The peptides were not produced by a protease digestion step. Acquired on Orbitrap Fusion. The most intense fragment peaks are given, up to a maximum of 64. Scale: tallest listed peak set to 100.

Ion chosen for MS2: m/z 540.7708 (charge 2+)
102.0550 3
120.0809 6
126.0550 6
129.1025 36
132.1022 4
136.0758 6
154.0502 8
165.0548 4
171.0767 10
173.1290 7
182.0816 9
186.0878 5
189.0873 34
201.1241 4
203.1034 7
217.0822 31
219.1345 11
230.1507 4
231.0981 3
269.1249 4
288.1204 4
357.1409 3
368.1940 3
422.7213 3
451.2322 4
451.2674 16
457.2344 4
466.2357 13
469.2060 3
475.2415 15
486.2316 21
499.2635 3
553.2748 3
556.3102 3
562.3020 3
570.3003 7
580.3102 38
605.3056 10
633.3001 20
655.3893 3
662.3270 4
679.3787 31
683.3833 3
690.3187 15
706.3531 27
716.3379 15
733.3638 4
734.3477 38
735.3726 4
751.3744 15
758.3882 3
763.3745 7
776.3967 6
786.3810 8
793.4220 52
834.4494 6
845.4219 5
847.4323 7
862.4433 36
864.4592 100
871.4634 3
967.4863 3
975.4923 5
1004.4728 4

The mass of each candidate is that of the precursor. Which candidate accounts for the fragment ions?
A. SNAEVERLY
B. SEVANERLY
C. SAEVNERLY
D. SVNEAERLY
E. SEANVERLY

E, namely SEANVERLY. The number of matched b and y ions is 5 for A, 6 for B, 6 for C, 4 for D and 9 for E.

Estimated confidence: 0.99
Fragment assignments: 864.4592 (y7); 793.4220 (y6); 580.3102 (y4); 189.0873 (a2); 217.0822 (b2); 679.3787 (y5); 451.2674 (y3); 182.0816 (y1); 786.3810 (b7); 847.4323 (y7-NH3); 776.3967 (y6-NH3); 136.0758 (Imm-Y); 186.0878 (int. AN); 975.4923 (y8-H2O); 288.1204 (b3); 562.3020 (y4-H2O); 102.0550 (Imm-E); 499.2635 (int. NVER)
Further peaks fit a co-eluting peptide: REAEFTKSI (2+), giving 132.1022 (y1); 219.1345 (y2); 486.2316 (b4); 633.3001 (b5); 734.3477 (b6); 862.4433 (b7)